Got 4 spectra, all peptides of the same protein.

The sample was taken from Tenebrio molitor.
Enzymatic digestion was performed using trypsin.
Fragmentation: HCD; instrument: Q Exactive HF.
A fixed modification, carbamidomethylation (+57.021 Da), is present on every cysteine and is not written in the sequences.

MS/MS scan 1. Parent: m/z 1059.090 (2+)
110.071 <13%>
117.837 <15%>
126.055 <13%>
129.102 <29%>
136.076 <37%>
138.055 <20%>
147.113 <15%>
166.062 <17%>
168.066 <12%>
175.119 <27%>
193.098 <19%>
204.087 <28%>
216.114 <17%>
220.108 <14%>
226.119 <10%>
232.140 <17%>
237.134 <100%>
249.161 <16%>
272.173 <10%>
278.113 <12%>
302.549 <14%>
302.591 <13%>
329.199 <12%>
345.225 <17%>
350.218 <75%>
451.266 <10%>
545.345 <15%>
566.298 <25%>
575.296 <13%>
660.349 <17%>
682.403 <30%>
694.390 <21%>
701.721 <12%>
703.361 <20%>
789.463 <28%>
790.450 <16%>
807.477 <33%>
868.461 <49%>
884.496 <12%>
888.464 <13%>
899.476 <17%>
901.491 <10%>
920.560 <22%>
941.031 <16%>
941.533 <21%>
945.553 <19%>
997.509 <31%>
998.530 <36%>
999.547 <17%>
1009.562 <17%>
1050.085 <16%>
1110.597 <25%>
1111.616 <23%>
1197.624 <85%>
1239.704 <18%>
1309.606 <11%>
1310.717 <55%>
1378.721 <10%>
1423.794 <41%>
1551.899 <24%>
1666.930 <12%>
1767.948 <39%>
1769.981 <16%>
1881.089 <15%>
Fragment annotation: 110.071 imm. H | 175.119 y1 | 232.140 y2 | 237.134 b2 | 345.225 y3 | 350.218 b3 | 451.266 b4 | 545.345 y5 | 566.298 b5 | 682.403 y6 | 694.390 b6 | 789.463 b7-H2O | 790.450 b7-NH3 | 807.477 b7 | 868.461 y8 | 884.496 y16++ | 920.560 b8 | 941.031 y17++ | 941.533 y17++ isotope | 997.509 y9 | 1009.562 y18++ | 1050.085 prec-H2O++ | 1110.597 y10 | 1197.624 y11 | 1310.717 y12 | 1423.794 y13 | 1551.899 y14 | 1666.930 y15 | 1767.948 y16
Proposed sequence: VHITDKLISLEGEHSIIGR
Probability correct: 99%

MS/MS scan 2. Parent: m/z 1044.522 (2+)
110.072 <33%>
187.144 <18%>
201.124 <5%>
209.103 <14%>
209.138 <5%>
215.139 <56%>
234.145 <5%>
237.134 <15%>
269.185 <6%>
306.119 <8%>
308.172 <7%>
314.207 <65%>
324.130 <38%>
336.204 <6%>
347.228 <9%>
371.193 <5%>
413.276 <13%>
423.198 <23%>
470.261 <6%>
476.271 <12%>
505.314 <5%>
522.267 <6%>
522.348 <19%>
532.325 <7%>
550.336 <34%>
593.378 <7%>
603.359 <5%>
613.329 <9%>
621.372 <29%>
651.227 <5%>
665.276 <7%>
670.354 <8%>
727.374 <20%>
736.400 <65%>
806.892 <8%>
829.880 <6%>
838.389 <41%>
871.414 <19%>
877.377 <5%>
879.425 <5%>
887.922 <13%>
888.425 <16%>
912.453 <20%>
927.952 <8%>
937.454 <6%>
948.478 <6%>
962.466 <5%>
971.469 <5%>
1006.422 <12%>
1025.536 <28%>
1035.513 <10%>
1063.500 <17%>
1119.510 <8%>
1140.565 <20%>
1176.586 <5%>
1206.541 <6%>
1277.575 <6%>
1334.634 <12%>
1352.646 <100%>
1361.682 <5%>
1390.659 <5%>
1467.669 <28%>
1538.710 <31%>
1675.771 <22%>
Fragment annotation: 110.072 imm. H | 187.144 a2 | 201.124 int. LS | 209.103 int. HA | 209.138 int. VH-CO | 215.139 b2 | 234.145 y2 | 237.134 int. VH | 308.172 int. VHA | 314.207 b3 | 324.130 int. HAD | 336.204 int. VVH | 347.228 y3 | 413.276 b4 | 423.198 int. VHAD | 476.271 y4 | 532.325 b5-H2O | 550.336 b5 | 593.378 a6 | 603.359 b6-H2O | 613.329 y5 | 621.372 b6 | 670.354 y6 | 727.374 y7 | 736.400 b7 | 806.892 b16++ | 829.880 y16-NH3++ | 838.389 y16++ | 871.414 b17++ | 887.922 y17++ | 888.425 y17++ isotope | 912.453 y9 | 927.952 b18++ | 937.454 y18++ | 948.478 b9 | 962.466 b19-H2O++ | 971.469 b19++ | 1025.536 y10 | 1035.513 prec-H2O++ | 1063.500 b10 | 1140.565 y11 | 1176.586 b11 | 1334.634 y13-H2O | 1352.646 y13 | 1361.682 b13 | 1467.669 y14 | 1538.710 y15 | 1675.771 y16
Proposed sequence: TLVVHADPDDLGQGGHELSK
Probability correct: 99%

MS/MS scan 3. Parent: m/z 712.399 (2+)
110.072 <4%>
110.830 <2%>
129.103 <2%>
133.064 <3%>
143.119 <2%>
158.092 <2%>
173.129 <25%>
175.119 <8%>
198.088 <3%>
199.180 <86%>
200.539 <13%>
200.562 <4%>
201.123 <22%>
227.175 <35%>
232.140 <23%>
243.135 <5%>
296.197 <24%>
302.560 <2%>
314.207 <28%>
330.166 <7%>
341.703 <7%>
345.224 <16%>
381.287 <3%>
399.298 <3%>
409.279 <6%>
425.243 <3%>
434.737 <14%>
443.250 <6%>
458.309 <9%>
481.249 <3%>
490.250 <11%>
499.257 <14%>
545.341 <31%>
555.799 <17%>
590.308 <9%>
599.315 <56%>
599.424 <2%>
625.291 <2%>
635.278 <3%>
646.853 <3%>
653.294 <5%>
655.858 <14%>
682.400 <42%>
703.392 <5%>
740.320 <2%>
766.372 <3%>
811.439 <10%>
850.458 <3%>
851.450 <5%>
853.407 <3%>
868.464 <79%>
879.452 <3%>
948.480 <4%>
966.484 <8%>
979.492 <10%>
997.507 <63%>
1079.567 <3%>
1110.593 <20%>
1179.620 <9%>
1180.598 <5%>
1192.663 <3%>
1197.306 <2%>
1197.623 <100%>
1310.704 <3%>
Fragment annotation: 110.072 imm. H | 158.092 y1-NH3 | 173.129 int. IS-CO | 175.119 y1 | 199.180 a2 | 201.123 int. IS | 227.175 b2 | 232.140 y2 | 243.135 int. LE | 296.197 b3-H2O | 314.207 b3 | 330.166 int. SLE | 341.703 y6++ | 345.224 y3 | 409.279 b4-H2O | 434.737 y8++ | 443.250 int. ISLE | 458.309 y4 | 490.250 y9-H2O++ | 499.257 y9++ | 545.341 y5 | 555.799 y10++ | 590.308 y11-H2O++ | 599.315 y11++ | 646.853 y12-H2O++ | 655.858 y12++ | 682.400 y6 | 703.392 prec-H2O++ | 811.439 y7 | 850.458 y8-H2O | 868.464 y8 | 879.452 b8 | 948.480 b9-H2O | 966.484 b9 | 979.492 y9-H2O | 997.507 y9 | 1079.567 b10 | 1110.593 y10 | 1179.620 y11-H2O | 1180.598 y11-NH3 | 1192.663 b11 | 1197.623 y11 | 1310.704 y12
Proposed sequence: LISLEGEHSIIGR
Probability correct: 99%

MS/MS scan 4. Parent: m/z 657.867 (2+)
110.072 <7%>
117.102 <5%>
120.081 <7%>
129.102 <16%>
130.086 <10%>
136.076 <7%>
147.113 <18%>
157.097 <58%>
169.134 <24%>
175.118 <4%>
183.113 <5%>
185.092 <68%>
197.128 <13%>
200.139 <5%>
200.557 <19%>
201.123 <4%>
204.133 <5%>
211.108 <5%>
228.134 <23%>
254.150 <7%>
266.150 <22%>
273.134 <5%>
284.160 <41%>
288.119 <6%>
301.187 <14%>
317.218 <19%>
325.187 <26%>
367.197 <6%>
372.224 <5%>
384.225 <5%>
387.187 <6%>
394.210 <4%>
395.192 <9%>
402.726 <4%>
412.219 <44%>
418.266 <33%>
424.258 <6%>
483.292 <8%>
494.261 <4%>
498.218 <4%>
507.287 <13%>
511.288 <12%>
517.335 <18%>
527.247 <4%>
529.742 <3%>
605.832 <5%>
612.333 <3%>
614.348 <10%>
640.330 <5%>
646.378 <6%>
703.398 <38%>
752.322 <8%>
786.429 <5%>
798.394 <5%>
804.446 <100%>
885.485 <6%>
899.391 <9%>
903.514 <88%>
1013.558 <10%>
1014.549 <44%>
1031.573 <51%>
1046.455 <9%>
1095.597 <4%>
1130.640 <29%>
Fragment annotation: 129.102 y1-H2O | 130.086 y1-NH3 | 147.113 y1 | 157.097 a2 | 169.134 int. PV-CO | 183.113 int. VT-H2O | 185.092 b2 | 197.128 int. PV | 200.139 int. VQ-CO | 201.123 int. VT | 228.134 int. VQ | 266.150 b3-H2O | 284.160 b3 | 288.119 int. TGE | 317.218 y3 | 325.187 int. PVQ | 384.225 a4 | 387.187 int. VTGE | 394.210 b4-H2O | 395.192 b4-NH3 | 402.726 y8++ | 412.219 b4 | 418.266 y4 | 424.258 int. PVQV | 483.292 a5 | 494.261 b5-NH3 | 507.287 y10-H2O++ | 511.288 b5 | 517.335 y5 | 605.832 y12-NH3++ | 612.333 b6 | 614.348 y12++ | 646.378 y6 | 703.398 y7 | 786.429 y8-H2O | 798.394 b8 | 804.446 y8 | 903.514 y9 | 1013.558 y10-H2O | 1014.549 y10-NH3 | 1031.573 y10 | 1130.640 y11
Proposed sequence: SPVQVTGEVTGLK
Probability correct: 99%

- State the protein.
  Superoxide dismutase [Cu-Zn] (A0A076G467).

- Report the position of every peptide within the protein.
  SPVQVTGEVTGLK (26-38), VHITDKLISLEGEHSIIGR (96-114), LISLEGEHSIIGR (102-114), TLVVHADPDDLGQGGHELSK (115-134).

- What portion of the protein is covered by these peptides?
  52 of 153 residues (34%).